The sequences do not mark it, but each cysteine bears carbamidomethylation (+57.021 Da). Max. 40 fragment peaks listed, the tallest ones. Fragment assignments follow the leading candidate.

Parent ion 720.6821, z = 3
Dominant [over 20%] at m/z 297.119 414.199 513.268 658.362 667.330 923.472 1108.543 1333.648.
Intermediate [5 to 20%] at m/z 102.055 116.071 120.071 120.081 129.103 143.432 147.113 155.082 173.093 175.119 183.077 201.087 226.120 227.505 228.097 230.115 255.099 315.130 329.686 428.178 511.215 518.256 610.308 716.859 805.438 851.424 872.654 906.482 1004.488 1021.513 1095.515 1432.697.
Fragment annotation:
y(1)+: 175.119
y(6)+: 658.362
y(6)++: 329.686
y(7)+: 805.438
y(8)+: 906.482
y(9)+: 1021.513
y(10)+: 1108.543
y(12)+: 1333.648
y(12)++: 667.330
y(13)++: 716.859
y(17)++: 923.472
b(2)+: 201.087
b(3)+: 315.130
y(9)-NH3+: 1004.488
b(2)-H2O+: 183.077
b(3)-H2O+: 297.119
a(1)+: 102.055
a(2)+: 173.093
int PQ: 226.120
int TQ: 230.115
int PSTQ: 414.199
int PQSD: 428.178
int PSTQV: 513.268
immonium F: 120.081
Likeliest peptide: EANPSTQVPQSDTFPNGSKR - almost certain
Modified residues: none | Chemical formula: C90H142N28O34 | Monoisotopic mass: 2159.0243 Da | Bond coverage: 10 of 19 | Source protein: External NADH-ubiquinone oxidoreductase 1, mitochondrial (NDE1, P40215) | Protein positions: 93-112 | Measured neutral mass: 2159.024 Da | Order not fixed by the main ion series: E1-A2, P4-Q7, P9-Q10, P15-K19

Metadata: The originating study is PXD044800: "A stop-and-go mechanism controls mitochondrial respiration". The sample was obtained from Saccharomyces cerevisiae. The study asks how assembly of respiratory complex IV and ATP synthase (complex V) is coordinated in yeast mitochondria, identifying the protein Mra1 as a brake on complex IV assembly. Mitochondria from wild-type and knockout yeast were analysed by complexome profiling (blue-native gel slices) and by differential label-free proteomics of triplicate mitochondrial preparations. The sample: material: mitochondria. Peptides were produced with trypsin as the protease. What were the spectra measured on? Orbitrap Exploris 480.